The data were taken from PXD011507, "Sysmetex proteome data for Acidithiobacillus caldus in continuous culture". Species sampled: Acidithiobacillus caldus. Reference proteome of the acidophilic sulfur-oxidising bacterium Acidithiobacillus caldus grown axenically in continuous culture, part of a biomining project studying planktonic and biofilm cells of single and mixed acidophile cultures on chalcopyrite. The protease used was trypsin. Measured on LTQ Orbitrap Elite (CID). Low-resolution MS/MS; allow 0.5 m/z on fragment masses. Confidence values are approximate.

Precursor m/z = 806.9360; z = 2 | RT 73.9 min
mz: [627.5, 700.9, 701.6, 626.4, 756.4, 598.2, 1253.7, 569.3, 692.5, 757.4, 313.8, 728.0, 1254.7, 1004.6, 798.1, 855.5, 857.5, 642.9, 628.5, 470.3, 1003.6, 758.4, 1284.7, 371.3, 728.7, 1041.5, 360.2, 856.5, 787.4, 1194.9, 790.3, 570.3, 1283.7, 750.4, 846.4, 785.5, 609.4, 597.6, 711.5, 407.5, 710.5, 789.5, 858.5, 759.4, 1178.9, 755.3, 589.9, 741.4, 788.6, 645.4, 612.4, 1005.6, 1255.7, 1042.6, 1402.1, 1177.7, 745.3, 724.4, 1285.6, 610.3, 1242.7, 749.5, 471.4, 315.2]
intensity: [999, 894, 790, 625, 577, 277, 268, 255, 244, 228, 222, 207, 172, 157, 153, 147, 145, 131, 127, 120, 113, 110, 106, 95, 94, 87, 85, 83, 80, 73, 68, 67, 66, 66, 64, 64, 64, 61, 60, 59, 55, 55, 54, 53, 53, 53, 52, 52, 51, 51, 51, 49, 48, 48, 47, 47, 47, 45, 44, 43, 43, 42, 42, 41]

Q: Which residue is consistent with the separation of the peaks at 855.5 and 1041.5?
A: Delta = 186.0; match: tryptophan (W) (residue mass 186.1).

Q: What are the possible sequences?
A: LVFPDWVPHDFLK
Assignment confidence: 99%

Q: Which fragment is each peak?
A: 627.5 (y10(2+)), 700.9 (y11(2+)), 756.4 (y6), 1253.7 (y10), 757.4 (y6 isotope), 1254.7 (y10 isotope), 798.1 (precursor-H2O(2+)), 855.5 (y7), 857.5 (b7), 758.4 (b6), 1041.5 (y8), 360.2 (b3), 856.5 (y7 isotope), 750.4 (y12(2+)), 858.5 (b7 isotope), 759.4 (b6 isotope), 1042.6 (y8 isotope)